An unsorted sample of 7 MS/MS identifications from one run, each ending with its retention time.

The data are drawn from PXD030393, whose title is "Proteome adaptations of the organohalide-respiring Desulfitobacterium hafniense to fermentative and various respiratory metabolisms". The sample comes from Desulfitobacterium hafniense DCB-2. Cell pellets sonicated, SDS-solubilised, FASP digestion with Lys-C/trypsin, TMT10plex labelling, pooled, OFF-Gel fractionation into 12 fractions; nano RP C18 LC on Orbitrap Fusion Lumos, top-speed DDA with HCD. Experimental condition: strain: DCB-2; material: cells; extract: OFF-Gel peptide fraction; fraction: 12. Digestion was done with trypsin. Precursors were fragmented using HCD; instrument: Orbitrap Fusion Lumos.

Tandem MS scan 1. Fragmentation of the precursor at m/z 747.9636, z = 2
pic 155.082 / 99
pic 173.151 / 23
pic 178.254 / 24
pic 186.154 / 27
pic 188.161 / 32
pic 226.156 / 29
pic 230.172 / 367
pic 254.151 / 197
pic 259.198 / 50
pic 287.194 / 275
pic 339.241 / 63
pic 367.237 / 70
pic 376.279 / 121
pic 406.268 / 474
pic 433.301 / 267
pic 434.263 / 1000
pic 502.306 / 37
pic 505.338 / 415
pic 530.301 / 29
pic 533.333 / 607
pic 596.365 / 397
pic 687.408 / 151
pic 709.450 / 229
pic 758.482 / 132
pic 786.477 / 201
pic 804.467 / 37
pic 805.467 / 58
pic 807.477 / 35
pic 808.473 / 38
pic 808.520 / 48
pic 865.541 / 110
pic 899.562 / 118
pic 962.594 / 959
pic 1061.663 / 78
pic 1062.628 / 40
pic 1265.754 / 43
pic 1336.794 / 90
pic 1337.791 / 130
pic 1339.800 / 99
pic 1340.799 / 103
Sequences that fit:
* (tmt)-GFVPGVIYGK(tmt)	99%
Ion assignments: 155.082 (int(PG)), 230.172 (cleaved tag), 254.151 (int(VPG)), 259.198 (a1), 287.194 (b1), 367.237 (int(PGVI)), 376.279 (y1), 406.268 (a2), 433.301 (y2), 434.263 (b2), 505.338 (a3), 530.301 (int(PGVIY)), 533.333 (b3), 596.365 (y3), 687.408 (b5), 709.450 (y4), 758.482 (a6), 786.477 (b6), 808.520 (y5), 865.541 (y6), 899.562 (b7), 962.594 (y7), 1061.663 (y8), 1062.628 (b8)
Retention time: 98.3 min

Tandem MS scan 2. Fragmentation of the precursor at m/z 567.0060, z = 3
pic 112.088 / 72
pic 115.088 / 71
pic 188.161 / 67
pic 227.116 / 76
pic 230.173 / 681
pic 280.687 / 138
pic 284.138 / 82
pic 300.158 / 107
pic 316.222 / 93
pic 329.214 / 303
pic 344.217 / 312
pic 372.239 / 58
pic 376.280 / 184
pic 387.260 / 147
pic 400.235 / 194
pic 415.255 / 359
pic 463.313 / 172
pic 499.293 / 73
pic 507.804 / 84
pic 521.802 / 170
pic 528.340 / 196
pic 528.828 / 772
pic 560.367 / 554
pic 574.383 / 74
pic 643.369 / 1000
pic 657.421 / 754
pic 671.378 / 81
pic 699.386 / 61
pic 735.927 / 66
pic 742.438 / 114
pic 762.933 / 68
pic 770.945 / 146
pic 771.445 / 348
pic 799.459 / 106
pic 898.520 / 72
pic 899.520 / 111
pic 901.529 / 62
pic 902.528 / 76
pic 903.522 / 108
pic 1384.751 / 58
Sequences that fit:
* (tmt)-NALDVGSRPPSK(tmt)	99%
Ion assignments: 112.088 (immonium R-NH3), 230.173 (cleaved tag), 280.687 (y3++), 300.158 (int(ALD)), 316.222 (a1), 329.214 (y4++), 344.217 (b1), 376.280 (y1), 387.260 (a2), 400.235 (int(VGSR)), 415.255 (b2), 463.313 (y2), 521.802 (b8++), 528.340 (b3), 528.828 (y8++), 560.367 (y3), 643.369 (b4), 657.421 (y4), 742.438 (b5), 799.459 (b6)
Retention time: 63.2 min

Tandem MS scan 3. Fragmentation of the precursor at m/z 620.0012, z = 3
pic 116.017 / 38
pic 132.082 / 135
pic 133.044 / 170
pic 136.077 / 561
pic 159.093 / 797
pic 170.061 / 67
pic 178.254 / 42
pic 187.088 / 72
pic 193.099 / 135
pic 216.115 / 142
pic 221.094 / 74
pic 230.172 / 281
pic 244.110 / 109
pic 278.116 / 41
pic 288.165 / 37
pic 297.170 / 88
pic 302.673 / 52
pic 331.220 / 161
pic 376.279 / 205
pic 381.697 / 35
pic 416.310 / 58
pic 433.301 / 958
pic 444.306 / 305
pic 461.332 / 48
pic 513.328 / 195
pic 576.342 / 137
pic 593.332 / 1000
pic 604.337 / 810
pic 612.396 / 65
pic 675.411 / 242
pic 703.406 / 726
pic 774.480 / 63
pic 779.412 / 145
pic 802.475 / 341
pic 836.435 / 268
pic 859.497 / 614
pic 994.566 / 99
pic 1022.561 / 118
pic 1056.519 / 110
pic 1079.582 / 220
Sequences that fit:
* (tmt)-TIC(cam)VVGYGWC(cam)GK(tmt)	99%
Ion assignments: 133.044 (immonium C(cam)), 136.077 (immonium Y), 159.093 (immonium W), 193.099 (int(GY-CO)), 216.115 (int(GW-CO)), 221.094 (int(GY)), 230.172 (cleaved tag), 244.110 (int(GW)), 278.116 (int(GYG)), 297.170 (y3++), 331.220 (b1), 376.279 (y1), 381.697 (y4-NH3++), 416.310 (a2), 433.301 (y2), 444.306 (b2), 576.342 (a3), 593.332 (y3), 604.337 (b3), 675.411 (a4), 703.406 (b4), 774.480 (a5), 779.412 (y4), 802.475 (b5), 836.435 (y5), 859.497 (b6), 994.566 (a7), 1022.561 (b7), 1056.519 (y7), 1079.582 (b8)
Retention time: 96.6 min

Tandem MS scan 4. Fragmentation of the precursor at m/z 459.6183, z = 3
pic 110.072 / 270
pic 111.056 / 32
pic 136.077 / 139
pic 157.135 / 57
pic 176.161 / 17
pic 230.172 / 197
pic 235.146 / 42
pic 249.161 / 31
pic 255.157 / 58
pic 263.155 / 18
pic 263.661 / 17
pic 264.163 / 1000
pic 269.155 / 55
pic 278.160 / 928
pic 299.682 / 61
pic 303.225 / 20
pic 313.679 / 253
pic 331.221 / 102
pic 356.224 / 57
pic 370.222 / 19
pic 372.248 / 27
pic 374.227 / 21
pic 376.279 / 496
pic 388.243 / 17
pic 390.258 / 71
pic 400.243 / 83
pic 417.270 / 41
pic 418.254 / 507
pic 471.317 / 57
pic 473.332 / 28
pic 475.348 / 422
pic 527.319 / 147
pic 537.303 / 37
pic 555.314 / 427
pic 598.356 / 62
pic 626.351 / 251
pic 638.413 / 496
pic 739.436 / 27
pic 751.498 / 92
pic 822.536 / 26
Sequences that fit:
* (tmt)-TSHAIYVK(tmt)	99%
Ion assignments: 110.072 (immonium H), 136.077 (immonium Y), 230.172 (cleaved tag), 269.155 (b3-H2O++), 278.160 (b3++), 303.225 (a1), 313.679 (b4++), 331.221 (b1), 370.222 (b5++), 376.279 (y1), 390.258 (a2), 400.243 (b2-H2O), 418.254 (b2), 475.348 (y2), 527.319 (a3), 537.303 (b3-H2O), 555.314 (b3), 598.356 (a4), 626.351 (b4), 638.413 (y3), 739.436 (b5), 751.498 (y4), 822.536 (y5)
Retention time: 60.4 min

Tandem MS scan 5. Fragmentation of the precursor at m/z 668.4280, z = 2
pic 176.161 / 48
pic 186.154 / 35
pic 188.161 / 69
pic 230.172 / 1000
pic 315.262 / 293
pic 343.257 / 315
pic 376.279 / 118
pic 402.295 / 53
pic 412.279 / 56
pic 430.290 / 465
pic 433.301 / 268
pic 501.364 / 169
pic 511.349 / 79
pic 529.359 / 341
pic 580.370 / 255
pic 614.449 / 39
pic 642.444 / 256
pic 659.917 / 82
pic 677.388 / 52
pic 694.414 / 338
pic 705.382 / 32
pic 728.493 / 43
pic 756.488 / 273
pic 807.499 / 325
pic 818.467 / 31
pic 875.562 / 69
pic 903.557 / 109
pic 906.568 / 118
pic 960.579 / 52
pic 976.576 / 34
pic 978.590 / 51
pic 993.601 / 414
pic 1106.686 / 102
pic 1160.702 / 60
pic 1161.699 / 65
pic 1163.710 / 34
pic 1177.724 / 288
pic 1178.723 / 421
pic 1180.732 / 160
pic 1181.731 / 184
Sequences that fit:
* (tmt)-ISVLNFGK(tmt)	99%
Ion assignments: 230.172 (cleaved tag), 315.262 (a1), 343.257 (b1), 376.279 (y1), 402.295 (a2), 412.279 (b2-H2O), 430.290 (b2), 433.301 (y2), 501.364 (a3), 511.349 (b3-H2O), 529.359 (b3), 580.370 (y3), 614.449 (a4), 642.444 (b4), 659.917 (p-NH3++), 677.388 (y4-NH3), 694.414 (y4), 728.493 (a5), 756.488 (b5), 807.499 (y5), 875.562 (a6), 903.557 (b6), 906.568 (y6), 960.579 (b7), 976.576 (y7-NH3), 993.601 (y7)
Retention time: 101.9 min

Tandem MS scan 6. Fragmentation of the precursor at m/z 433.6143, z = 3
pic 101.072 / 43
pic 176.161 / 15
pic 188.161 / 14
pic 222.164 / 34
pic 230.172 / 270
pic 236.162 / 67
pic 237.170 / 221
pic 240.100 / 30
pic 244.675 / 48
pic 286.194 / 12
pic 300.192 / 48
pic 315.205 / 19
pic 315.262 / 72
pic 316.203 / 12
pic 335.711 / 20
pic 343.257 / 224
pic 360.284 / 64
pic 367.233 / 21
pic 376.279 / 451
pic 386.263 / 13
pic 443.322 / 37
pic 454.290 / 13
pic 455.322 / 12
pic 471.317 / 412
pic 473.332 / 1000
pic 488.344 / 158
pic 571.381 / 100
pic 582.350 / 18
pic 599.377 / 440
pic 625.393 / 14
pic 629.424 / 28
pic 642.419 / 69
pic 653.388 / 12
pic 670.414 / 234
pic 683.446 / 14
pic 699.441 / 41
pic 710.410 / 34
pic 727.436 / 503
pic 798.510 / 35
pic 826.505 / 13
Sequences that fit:
* (tmt)-LQQAGVPK(tmt)	99%
Ion assignments: 101.072 (immonium Q), 230.172 (cleaved tag), 237.170 (y2++), 315.262 (a1), 343.257 (b1), 376.279 (y1), 443.322 (a2), 454.290 (b2-NH3), 455.322 (y2-H2O), 471.317 (b2), 473.332 (y2), 571.381 (a3), 582.350 (b3-NH3), 599.377 (b3), 629.424 (y4), 642.419 (a4), 653.388 (b4-NH3), 670.414 (b4), 699.441 (a5), 710.410 (b5-NH3), 727.436 (b5), 798.510 (a6), 826.505 (b6)
Retention time: 68.4 min

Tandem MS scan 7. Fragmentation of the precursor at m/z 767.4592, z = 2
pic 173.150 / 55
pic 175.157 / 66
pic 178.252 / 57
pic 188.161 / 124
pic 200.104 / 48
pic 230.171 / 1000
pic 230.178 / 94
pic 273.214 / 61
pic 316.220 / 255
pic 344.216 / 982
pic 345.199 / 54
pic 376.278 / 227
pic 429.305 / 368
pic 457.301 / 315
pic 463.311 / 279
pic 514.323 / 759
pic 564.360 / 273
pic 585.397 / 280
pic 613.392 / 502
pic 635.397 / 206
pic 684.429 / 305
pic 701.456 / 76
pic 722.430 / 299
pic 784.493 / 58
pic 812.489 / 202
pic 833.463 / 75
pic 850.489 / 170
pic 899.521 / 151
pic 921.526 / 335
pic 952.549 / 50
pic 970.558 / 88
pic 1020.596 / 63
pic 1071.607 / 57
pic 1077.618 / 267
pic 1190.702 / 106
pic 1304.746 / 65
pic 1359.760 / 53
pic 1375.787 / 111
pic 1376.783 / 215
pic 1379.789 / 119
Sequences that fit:
* (tmt)-NIGVAQSATSK(tmt)	99%
Ion assignments: 200.104 (int(AQ)), 230.171 (cleaved tag), 316.220 (a1), 344.216 (b1), 376.278 (y1), 429.305 (a2), 457.301 (b2), 463.311 (y2), 514.323 (b3), 564.360 (y3), 585.397 (a4), 613.392 (b4), 635.397 (y4), 684.429 (b5), 722.430 (y5), 784.493 (a6), 812.489 (b6), 833.463 (y6-NH3), 850.489 (y6), 899.521 (b7), 921.526 (y7), 952.549 (b8-H2O), 970.558 (b8), 1020.596 (y8), 1071.607 (b9), 1077.618 (y9), 1190.702 (y10)
Retention time: 65.7 min